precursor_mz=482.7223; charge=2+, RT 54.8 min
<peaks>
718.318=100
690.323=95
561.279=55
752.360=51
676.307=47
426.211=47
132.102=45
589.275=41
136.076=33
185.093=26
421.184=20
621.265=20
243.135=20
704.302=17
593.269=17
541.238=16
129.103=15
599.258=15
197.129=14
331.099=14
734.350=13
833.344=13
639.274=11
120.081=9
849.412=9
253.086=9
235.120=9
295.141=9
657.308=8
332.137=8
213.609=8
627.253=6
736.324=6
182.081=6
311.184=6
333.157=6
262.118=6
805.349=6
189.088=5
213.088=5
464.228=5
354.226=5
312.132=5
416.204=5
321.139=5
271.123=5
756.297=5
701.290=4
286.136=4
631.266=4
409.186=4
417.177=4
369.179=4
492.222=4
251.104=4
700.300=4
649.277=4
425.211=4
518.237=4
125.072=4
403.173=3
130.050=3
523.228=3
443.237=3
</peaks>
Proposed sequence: DPGRDYEL
Confidence: 98%
Lower-ranked matches: nothing close
Mods: none; Formula: C41H61N11O16; Protein: THO complex subunit 5 (THOC5, Q13769); Species: Homo sapiens; Observed mass: 963.430 Da
Explained peaks: {"132.102": "y1", "136.076": "immonium Y", "185.093": "a2", "213.088": "b2", "213.609": "b4²⁺", "243.135": "y2-H2O", "262.118": "b5-H2O²⁺", "271.123": "b5²⁺", "311.184": "internal PGR", "409.186": "b4-NH3", "416.204": "y7-H2O²⁺", "417.177": "b7²⁺", "425.211": "y7²⁺", "426.211": "b4", "492.222": "internal GRDY", "523.228": "b5-H2O", "541.238": "b5", "589.275": "internal PGRDY", "676.307": "a6", "704.302": "b6", "718.318": "internal PGRDYE", "734.350": "y6-H2O", "752.360": "y6", "805.349": "a7", "833.344": "b7", "849.412": "y7"}

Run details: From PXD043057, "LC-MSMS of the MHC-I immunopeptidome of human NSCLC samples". Derived from Homo sapiens. The sample: material: lung tumor tissue; clinical group: non-small cell lung carcinoma; extract: MHC class I immunoprecipitation (W6/32), eluted peptides. The peptides were analyzed without enzymatic digestion. Mass spectrometer used: orbitrap.